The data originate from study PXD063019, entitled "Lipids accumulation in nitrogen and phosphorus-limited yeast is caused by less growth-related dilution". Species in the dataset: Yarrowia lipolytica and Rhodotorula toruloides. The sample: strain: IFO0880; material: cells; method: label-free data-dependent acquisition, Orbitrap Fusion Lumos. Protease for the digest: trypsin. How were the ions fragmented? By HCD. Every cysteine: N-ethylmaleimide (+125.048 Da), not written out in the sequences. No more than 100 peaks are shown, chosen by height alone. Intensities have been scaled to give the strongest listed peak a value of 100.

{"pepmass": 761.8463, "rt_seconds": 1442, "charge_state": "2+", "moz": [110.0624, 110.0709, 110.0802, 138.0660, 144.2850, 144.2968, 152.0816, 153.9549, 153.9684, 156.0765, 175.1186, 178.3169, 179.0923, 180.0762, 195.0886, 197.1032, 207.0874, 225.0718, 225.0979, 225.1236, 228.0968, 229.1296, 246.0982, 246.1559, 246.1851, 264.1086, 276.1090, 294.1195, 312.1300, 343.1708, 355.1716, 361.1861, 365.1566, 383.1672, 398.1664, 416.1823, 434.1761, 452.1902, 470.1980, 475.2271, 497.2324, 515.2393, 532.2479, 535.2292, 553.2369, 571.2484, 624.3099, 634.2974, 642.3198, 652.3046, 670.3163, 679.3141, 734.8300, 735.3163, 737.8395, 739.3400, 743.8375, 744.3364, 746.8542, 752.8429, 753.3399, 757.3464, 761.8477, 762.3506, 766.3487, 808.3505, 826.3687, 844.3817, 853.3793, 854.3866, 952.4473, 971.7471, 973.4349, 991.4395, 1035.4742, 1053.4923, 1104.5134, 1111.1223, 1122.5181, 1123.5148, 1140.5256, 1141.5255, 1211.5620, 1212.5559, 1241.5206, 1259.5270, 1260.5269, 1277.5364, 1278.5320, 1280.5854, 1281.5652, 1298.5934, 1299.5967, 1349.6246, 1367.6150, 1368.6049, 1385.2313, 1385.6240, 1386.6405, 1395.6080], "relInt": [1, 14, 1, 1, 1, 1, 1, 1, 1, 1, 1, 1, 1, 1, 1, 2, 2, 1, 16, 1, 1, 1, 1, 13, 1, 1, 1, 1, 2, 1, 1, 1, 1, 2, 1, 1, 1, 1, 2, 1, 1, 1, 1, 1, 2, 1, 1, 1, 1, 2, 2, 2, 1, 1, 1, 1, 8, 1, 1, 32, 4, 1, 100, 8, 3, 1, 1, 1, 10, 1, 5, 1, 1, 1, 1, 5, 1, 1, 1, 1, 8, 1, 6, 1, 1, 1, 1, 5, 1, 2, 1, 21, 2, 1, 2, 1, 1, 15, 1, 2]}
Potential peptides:
  HSSASTVSSFGNDAR [99%]
Mods: none
Formula: C61H95N21O25
Theoretical neutral mass: 1521.6808 Da
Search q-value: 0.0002
Observed mass: 1521.678 Da
Annotated peaks: 110.0709 (Imm-H) | 175.1186 (y1) | 197.1032 (a2) | 207.0874 (b2-H2O) | 225.0979 (b2) | 229.1296 (y2-NH3) | 246.1559 (y2) | 294.1195 (b3-H2O) | 312.1300 (b3) | 343.1708 (y3-H2O) | 355.1716 (a4) | 361.1861 (y3) | 365.1566 (b4-H2O) | 383.1672 (b4) | 452.1902 (b5-H2O) | 470.1980 (b5) | 475.2271 (y4) | 532.2479 (y5) | 553.2369 (b6-H2O) | 571.2484 (b6) | 642.3198 (a7) | 652.3046 (b7-H2O) | 670.3163 (b7) | 679.3141 (y6) | 739.3400 (b8-H2O) | 752.8429 (parent-H2O(2+)) | 753.3399 (parent-H2O(2+) iso1) | 757.3464 (b8) | 761.8477 (parent(2+)) | 762.3506 (parent(2+) iso1) | 766.3487 (y7) | 826.3687 (b9-H2O) | 844.3817 (b9) | 853.3793 (y8) | 854.3866 (y8 iso1) | 952.4473 (y9) | 973.4349 (b10-H2O) | 991.4395 (b10) | 1035.4742 (y10-H2O) | 1053.4923 (y10) | 1122.5181 (y11-H2O) | 1123.5148 (y11-H2O iso1) | 1140.5256 (y11) | 1141.5255 (y11 iso1) | 1211.5620 (y12) | 1212.5559 (y12 iso1) | 1259.5270 (b13-H2O) | 1260.5269 (b13-H2O iso1) | 1277.5364 (b13) | 1278.5320 (b13 iso1) | 1280.5854 (y13-H2O) | 1281.5652 (y13-NH3) | 1298.5934 (y13) | 1299.5967 (y13 iso1) | 1367.6150 (y14-H2O) | 1385.6240 (y14)